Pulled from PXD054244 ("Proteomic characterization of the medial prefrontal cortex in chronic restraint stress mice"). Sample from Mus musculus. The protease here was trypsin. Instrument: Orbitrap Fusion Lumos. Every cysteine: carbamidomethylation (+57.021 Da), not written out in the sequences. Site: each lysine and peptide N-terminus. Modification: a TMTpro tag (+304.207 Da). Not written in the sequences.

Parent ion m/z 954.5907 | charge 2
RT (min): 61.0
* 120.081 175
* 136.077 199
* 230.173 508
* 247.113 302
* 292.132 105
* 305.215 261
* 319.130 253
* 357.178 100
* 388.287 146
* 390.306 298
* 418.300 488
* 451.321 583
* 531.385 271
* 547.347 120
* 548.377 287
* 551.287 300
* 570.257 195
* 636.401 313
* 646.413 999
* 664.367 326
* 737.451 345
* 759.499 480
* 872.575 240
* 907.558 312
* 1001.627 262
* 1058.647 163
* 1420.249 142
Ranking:
1. LLDLLEGLTGQK, probability 0.99
PTMs: only the fixed ones
Formula: C74[13C]14H152N16[15N]4O25
Calculated mass: 1907.1589 Da
Mass error: +4.2 ppm
Share of listed intensity explained: 61%
Backbone bonds with an ion: 10 of 11
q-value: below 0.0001
Organism: Mus musculus
Measured neutral mass: 1907.167 Da
Peak annotations: whole tag 305.22, a1 390.31, b1 418.30, y1 451.32, b2 531.39, y3 636.40, b3 646.41, y4 737.45, b4 759.50, b5 872.58, y6 907.56, b6 1001.63, b7 1058.65